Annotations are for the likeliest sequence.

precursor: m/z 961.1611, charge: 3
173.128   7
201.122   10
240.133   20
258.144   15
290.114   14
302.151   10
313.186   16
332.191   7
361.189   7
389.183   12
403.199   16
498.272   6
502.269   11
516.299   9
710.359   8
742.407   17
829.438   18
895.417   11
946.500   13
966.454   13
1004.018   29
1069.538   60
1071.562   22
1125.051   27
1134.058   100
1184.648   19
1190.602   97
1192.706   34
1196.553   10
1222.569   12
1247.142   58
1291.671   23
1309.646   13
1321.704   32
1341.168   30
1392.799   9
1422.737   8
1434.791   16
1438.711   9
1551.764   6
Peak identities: 332.191 is y3+, 742.407 is y7+, 829.438 is y8+, 1071.562 is y10+, 1184.648 is y11+, 1321.704 is y12+, 1434.791 is y13+, 946.500 is y17++, 1004.018 is y18++, 1069.538 is y19++, 1134.058 is y20++, 1190.602 is y21++, 1247.142 is y22++, 1341.168 is y24++, 201.122 is b2+, 258.144 is b3+, 389.183 is b4+, 502.269 is b5+, 1125.051 is y20-H2O++, 240.133 is b3-H2O+, 173.128 is a2+, 361.189 is a4+, 290.114 is int(TGM), 302.151 is int(GML), 403.199 is int(TGML)
Ranked matches:
* VTGMLLEMDQTEVLHLLESPEALNAK (99%)
Modified residues: none | Elemental formula: C125H209N31O42S2 | Backbone bonds with an ion: 15 of 25 | Observed mass: 2880.461 Da

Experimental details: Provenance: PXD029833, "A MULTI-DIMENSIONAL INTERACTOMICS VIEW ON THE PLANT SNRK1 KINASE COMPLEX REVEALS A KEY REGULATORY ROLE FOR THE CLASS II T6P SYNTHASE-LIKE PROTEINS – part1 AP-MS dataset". In terms of species, the sample is from Arabidopsis thaliana. The protein sample was treated with trypsin for digestion.